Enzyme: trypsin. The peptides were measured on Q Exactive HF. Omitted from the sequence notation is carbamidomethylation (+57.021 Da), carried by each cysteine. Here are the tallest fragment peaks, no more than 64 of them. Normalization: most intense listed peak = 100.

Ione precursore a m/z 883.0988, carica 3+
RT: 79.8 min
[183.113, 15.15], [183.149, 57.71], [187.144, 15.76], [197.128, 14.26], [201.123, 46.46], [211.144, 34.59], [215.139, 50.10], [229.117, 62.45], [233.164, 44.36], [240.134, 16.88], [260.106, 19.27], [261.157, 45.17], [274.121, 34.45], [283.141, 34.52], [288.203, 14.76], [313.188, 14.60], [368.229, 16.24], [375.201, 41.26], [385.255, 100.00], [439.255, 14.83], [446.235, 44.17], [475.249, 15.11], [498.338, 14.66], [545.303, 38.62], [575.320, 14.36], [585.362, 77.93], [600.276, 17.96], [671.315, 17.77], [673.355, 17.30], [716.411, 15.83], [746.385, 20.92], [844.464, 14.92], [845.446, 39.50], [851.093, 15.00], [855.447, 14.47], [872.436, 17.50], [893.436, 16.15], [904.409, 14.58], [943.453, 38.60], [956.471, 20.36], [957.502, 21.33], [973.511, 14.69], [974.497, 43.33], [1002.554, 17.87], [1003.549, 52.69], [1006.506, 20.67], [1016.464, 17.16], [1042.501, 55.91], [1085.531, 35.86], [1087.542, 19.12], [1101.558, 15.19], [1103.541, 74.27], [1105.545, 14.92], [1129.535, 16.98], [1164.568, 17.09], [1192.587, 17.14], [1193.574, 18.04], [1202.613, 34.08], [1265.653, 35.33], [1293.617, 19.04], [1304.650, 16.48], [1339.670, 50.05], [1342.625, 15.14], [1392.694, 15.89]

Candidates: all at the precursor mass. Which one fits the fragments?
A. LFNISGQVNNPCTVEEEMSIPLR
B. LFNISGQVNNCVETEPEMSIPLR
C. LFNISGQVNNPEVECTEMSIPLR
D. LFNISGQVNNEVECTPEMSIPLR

Option A.

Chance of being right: 99%
Fragment annotation: 233.164 [a2], 261.157 [b2], 288.203 [y2], 368.229 [y3-NH3], 375.201 [b3], 385.255 [y3], 498.338 [y4], 575.320 [b5], 585.362 [y5], 716.411 [y6], 845.446 [y7], 956.471 [b9-NH3], 973.511 [b9], 974.497 [y8], 1085.531 [y9-H2O], 1087.542 [b10], 1103.541 [y9], 1202.613 [y10]